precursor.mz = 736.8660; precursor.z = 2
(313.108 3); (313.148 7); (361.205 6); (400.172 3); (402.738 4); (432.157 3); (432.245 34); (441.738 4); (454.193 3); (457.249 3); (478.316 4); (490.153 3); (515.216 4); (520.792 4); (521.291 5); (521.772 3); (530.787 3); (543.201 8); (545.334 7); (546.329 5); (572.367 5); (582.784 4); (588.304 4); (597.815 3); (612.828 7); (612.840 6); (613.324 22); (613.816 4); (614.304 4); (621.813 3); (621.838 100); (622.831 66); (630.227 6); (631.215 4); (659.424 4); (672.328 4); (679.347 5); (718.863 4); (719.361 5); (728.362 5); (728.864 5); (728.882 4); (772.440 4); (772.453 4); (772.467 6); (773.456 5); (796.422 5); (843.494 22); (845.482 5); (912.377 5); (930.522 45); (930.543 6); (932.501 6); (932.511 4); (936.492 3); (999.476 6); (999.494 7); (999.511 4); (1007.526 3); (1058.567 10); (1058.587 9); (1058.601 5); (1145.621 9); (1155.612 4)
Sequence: DDPSQSANLLAE[+14.0157]AK
ID confidence: 80%
Alternative assignments: DDPSQSANLLAEAK[+14.0157], 10%
Same sequence; the site is what is uncertain.
Annotated peaks (top candidate): {"313.148": "int(PSQ)", "361.205": "y3", "432.245": "y4", "457.249": "y9-NH3(2+)", "520.792": "y10-H2O(2+)", "521.291": "y10-NH3(2+)", "543.201": "b5", "545.334": "y5", "612.828": "y12-H2O(2+)", "613.324": "y12-NH3(2+)", "621.838": "y12(2+)", "630.227": "b6", "679.347": "y13(2+)", "728.362": "precursor-NH3(2+)", "728.864": "precursor-NH3(2+)+i", "772.453": "y7", "843.494": "y8", "930.522": "y9", "1058.587": "y10", "1145.621": "y11"}

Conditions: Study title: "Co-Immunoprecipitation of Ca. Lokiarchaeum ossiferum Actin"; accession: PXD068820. Organism of origin: Candidatus Lokiarchaeum ossiferum. The sample: material: formaldehyde-crosslinked cell lysate; treatment: anti-Lokiactin antibody pull-down; extract: immunoprecipitation, on-bead digest. Digestion: trypsin. Spectra from timsTOF HT.